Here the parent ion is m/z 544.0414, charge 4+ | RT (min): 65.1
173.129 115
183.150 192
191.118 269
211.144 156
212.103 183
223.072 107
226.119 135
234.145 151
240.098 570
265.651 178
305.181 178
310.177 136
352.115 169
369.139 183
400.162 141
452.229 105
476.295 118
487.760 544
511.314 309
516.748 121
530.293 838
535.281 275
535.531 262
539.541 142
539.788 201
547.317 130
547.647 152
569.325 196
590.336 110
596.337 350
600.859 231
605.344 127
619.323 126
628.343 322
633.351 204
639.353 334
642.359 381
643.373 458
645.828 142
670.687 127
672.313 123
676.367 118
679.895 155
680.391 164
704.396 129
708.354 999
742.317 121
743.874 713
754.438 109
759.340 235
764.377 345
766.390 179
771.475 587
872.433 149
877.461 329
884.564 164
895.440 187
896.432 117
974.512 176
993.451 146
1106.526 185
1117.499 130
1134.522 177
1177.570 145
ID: EQEFRSIFDHIKLPQASK (firm)
Modified residues: none | Monoisotopic mass: 2172.1328 Da | Share of listed intensity explained: 46% | From protein: Bcl-2-associated transcription factor 1 (BCLAF1, Q9NYF8) | Species: Homo sapiens
Ion assignments: 183.150 internal LP-CO, 211.144 internal LP, 226.119 internal PQ, 234.145 y2, 240.098 b2-H2O, 265.651 y5++, 305.181 y3, 369.139 b3-H2O, 400.162 internal FDH, 511.314 y9++, 530.293 y5, 539.541 precursor-H2O++++, 539.788 precursor-NH3++++, 547.317 y14+++, 547.647 y14+++ isotope, 596.337 y15+++, 633.351 y11-H2O++, 639.353 y16+++, 642.359 y11++, 643.373 y6, 672.313 b5-H2O, 754.438 y7-NH3, 759.340 b6-H2O, 771.475 y7, 872.433 b7-H2O, 884.564 y8, 1134.522 b9-H2O

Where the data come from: organism=Homo sapiens. Digestion of the proteins employed trypsin. Fragmentation technique: HCD.